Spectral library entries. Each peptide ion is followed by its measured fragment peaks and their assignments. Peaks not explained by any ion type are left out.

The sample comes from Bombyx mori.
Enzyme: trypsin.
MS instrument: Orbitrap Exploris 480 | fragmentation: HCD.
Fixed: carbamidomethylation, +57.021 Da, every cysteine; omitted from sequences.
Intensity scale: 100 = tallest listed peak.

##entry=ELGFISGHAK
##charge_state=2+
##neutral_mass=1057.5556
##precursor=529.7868
M/Z	I	assignment
215.1406	100	a2+
120.0817	92	imm F
499.2662	59	y5+
816.4435	55	y8+
612.3509	44	y6+
225.1251	25	b2-H2O+
129.1032	21	y1-H2O+
243.1361	18	b2+
147.1140	15	y1+
412.2332	14	y4+
355.2115	13	y3+
353.1586	12	int(SGHA)
759.4220	11	y7+
130.0870	9	y1-NH3+
218.1516	9	y2+
209.1058	7	int(HA)
300.1566	7	b3+
395.2065	6	y4-NH3+
798.4368	5	y8-H2O+
201.1250	5	y2-NH3+
429.2179	5	b4-H2O+
594.3381	5	y6-H2O+
481.2587	5	y5-H2O+
Assignment confidence: very strong, 99%

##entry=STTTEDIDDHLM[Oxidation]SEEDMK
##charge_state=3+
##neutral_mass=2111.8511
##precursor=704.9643
M/Z	I	assignment
278.1553	100	y2+
161.0933	66	a2+
189.0885	51	b2+
171.0778	43	b2-H2O+
272.1264	38	b3-H2O+
821.3401	27	y7-CH4SO+
797.3300	22	y13++
885.3348	22	y7+
738.3021	20	y6+
861.8522	18	y14++
346.1269	18	int(TED)
912.3798	17	y15++
393.1829	15	y3+
261.1281	15	y2-NH3+
651.2716	15	y5+
447.1757	14	int(TTED)
998.4199	13	y8+
683.2700	13	y11++
Assignment confidence: very strong, 99%

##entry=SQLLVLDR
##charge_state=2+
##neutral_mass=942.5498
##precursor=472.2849
M/Z	I	assignment
216.0992	100	b2+
728.4710	88	y6+
175.1201	79	y1+
615.3865	67	y5+
502.3020	51	y4+
201.1247	24	int(LD-CO)
403.2332	21	y3+
229.1192	20	int(LD)
329.1834	20	b3+
199.0725	12	b2-NH3+
227.1768	11	int(LL)
273.1213	10	y2-NH3+
386.2054	10	y3-NH3+
839.5073	9	y7-NH3+
199.1816	8	int(LL-CO)
158.0931	7	y1-NH3+
185.1658	7	int(LV-CO)
213.1614	7	int(LV)
290.1470	7	y2+
312.1572	7	b3-NH3+
188.1046	6	a2+
326.2468	6	int(LLV)
112.0875	5	imm R-NH3
Assignment confidence: very strong, 99%

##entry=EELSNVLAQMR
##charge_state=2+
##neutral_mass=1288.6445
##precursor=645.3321
M/Z	I	assignment
618.3434	100	y5+
918.4893	84	y8+
505.2583	61	y4+
259.0940	56	b2+
831.4565	50	y7+
231.0987	42	a2+
717.4124	37	y6+
1031.5737	34	y9+
175.1199	30	y1+
241.0835	22	b2-H2O+
434.2209	19	y3+
354.1689	19	b3-H2O+
202.0843	11	int(SN)
173.1301	11	int(LS-CO)
306.1614	11	y2+
183.1137	11	int(LS-H2O)
441.1991	9	b4-H2O+
201.1249	9	int(LS)
158.0934	8	y1-NH3+
301.1533	7	int(SNV)
372.1803	7	b3+
315.1680	6	int(LSN)
814.4286	6	y7-NH3+
601.3151	5	y5-NH3+
417.1917	5	y3-NH3+
289.1320	5	y2-NH3+
297.1574	5	int(LSN-H2O)
414.2362	5	int(LSNV)
Assignment confidence: very strong, 99%

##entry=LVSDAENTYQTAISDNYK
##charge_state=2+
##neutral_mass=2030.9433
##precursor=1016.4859
M/Z	I	assignment
626.2817	100	y5+
185.1660	78	a2+
911.4537	53	y8+
1202.5774	47	y10+
213.1611	41	b2+
739.3680	40	y6+
810.4049	38	y7+
1039.5123	36	y9+
1417.6691	35	y12+
1303.6301	29	y11+
274.1051	23	int(SDA)
424.2219	22	y3+
1022.4861	21	y9-NH3+
1546.7124	19	y13+
539.2498	18	y4+
403.1486	16	int(SDAE)
1819.8184	16	y16+
310.1772	14	y2+
1400.6445	13	y12-NH3+
387.1894	13	int(AISD)
203.0670	11	int(SD)
415.2227	11	b4+
201.0879	11	int(AE)
1617.7477	10	y14+
486.2576	8	b5+
1021.5037	8	y9-H2O+
300.1922	8	b3+
216.0997	8	int(NT)
609.2595	7	y5-NH3+
373.1721	7	int(VSDA)
458.2639	7	a5+
302.1366	7	int(VSD)
317.1129	7	int(SDN)
397.2121	6	b4-H2O+
1285.6036	6	y11-H2O+
615.3013	6	b6+
830.3961	6	b8+
893.4352	6	y8-H2O+
1399.6655	6	y12-H2O+
812.3884	5	b8-H2O+
1732.7793	5	y15+
315.1335	5	int(AEN)
407.1923	5	y3-NH3+
Assignment confidence: very strong, 99%